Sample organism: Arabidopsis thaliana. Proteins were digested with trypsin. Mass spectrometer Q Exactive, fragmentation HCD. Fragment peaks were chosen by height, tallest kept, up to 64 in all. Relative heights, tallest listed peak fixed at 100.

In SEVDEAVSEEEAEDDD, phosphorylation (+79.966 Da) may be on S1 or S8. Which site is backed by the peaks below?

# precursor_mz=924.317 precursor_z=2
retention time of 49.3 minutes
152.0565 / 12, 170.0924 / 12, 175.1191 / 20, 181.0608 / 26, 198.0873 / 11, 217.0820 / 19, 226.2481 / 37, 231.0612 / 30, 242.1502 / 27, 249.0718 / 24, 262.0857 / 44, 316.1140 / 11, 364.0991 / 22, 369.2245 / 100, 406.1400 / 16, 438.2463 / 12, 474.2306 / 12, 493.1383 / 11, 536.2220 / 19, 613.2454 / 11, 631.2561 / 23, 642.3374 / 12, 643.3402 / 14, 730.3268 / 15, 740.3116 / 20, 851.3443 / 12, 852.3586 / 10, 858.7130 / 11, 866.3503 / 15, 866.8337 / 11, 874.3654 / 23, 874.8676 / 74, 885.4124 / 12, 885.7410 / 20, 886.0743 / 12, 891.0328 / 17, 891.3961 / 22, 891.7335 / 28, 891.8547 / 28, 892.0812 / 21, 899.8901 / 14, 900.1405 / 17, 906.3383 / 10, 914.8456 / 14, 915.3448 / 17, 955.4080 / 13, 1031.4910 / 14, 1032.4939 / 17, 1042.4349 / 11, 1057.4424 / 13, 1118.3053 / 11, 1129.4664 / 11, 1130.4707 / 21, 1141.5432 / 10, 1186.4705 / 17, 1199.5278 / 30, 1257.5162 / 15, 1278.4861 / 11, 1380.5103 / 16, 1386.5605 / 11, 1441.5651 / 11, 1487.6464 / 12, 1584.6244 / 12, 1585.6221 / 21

The site of modification is S8; the peptide is SEVDEAVS(+79.97)EEEAEDDD. The assignment to S8 agrees with b2 at 217.0820, b6 at 631.2561 and b7 at 730.3268, while the assignment to S1 does not.

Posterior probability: 99%
Ions assigned: y2 = 249.0718; y3 = 364.0991; y4 = 493.1383; y9 = 1118.3053; b2 = 217.0820; b6 = 631.2561; b7 = 730.3268; y2-H2O = 231.0612; b6-H2O = 613.2454; b10-H3PO4 = 1057.4424; b11-H3PO4 = 1186.4705; b12-H3PO4 = 1257.5162; b13-H3PO4 = 1386.5605